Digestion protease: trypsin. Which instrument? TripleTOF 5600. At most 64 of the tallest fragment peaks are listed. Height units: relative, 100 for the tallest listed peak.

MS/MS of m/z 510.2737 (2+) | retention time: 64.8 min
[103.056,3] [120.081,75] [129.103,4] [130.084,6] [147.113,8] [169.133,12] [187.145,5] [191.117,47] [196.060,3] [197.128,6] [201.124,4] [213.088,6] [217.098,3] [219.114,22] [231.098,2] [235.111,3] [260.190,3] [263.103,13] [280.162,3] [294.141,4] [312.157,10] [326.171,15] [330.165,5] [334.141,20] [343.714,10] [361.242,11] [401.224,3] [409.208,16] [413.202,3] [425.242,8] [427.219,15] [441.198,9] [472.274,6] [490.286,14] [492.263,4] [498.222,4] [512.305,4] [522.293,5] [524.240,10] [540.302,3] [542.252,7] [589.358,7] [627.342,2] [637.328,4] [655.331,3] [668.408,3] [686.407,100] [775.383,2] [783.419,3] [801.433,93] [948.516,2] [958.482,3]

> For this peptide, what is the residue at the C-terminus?
Lysine [K].

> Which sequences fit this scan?
- AFDPVETIK, almost certain, 99%

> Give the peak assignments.
mz,ion
120.081,imm F
129.103,y1-H2O
130.084,y1-NH3
147.113,y1
169.133,int(PV-CO)
191.117,a2
197.128,int(PV)
213.088,int(DP)
219.114,b2
231.098,int(ET)
263.103,int(FD)
312.157,int(DPV)
326.171,int(PVE)
330.165,int(VET)
334.141,b3
343.714,y6 2+
361.242,y3
401.224,y7 2+
427.219,int(PVET)
441.198,int(DPVE)
472.274,y4-H2O
490.286,y4
540.302,int(PVETI)
589.358,y5
668.408,y6-H2O
686.407,y6
783.419,y7-H2O
801.433,y7
948.516,y8

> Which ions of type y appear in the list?
y1, y3, y4, y5, y6, y7 and y8.